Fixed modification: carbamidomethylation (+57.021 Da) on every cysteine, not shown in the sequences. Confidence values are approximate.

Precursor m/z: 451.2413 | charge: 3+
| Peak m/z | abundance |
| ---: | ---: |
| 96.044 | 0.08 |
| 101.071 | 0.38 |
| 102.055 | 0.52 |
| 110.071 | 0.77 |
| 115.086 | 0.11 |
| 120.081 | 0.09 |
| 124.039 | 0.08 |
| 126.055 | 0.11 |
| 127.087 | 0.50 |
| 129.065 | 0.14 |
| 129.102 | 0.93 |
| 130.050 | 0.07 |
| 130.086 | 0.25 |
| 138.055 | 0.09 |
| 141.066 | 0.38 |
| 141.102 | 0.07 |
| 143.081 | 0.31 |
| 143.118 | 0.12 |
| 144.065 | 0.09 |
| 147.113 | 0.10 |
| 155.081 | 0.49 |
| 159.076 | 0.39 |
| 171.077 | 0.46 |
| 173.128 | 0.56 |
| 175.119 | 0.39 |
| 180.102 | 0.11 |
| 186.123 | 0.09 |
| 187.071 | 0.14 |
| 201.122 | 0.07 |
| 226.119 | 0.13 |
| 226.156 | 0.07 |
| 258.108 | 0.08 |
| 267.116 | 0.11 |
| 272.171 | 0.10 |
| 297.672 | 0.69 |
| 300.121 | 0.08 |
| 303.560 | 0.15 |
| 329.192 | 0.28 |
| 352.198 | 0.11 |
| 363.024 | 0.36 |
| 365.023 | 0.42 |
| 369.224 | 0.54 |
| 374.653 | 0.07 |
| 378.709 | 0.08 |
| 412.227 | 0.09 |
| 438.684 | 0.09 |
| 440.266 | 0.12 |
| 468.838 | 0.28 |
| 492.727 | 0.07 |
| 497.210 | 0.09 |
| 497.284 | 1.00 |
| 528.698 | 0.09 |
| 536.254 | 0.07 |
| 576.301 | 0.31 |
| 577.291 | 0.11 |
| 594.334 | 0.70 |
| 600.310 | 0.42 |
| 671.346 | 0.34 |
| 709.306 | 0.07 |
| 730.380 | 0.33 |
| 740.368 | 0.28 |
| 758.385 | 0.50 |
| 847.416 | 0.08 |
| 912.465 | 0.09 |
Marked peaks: {"a2": 173.128, "y1": 175.119, "b2": 201.122, "int PGA": 226.119, "y2": 272.171, "y6^2": 297.672, "y3-NH3": 352.198, "y3": 369.224, "y4": 440.266, "y5": 497.284, "y12^2": 576.301, "y6": 594.334, "b6": 600.310, "b7": 671.346, "a8": 730.380, "b8-H2O": 740.368, "b8": 758.385, "b10": 912.465}
Leading candidate: TVARGDASPGAPPR
Confidence: near certain
Next best: none in contention
Formula: C56H94N20O19 | Calculated monoisotopic mass: 1350.7004 Da | Precursor error: +1.2 ppm | Share of listed intensity explained: 41% | Cleavages seen: 9 of 13 | Protein's organism: Homo sapiens | Observed mass: 1350.702 Da | Order not fixed by the main ion series: T1-V2, A3-D6

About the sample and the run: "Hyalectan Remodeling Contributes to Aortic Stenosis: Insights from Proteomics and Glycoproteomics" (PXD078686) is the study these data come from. The biological material was derived from Homo sapiens. Conditions of this sample: material: aortic valve leaflet; extract: 4 M guanidine hydrochloride extract (core matrisome), deglycosylated. Protease used: trypsin. Instrument: Q Exactive HF, HCD.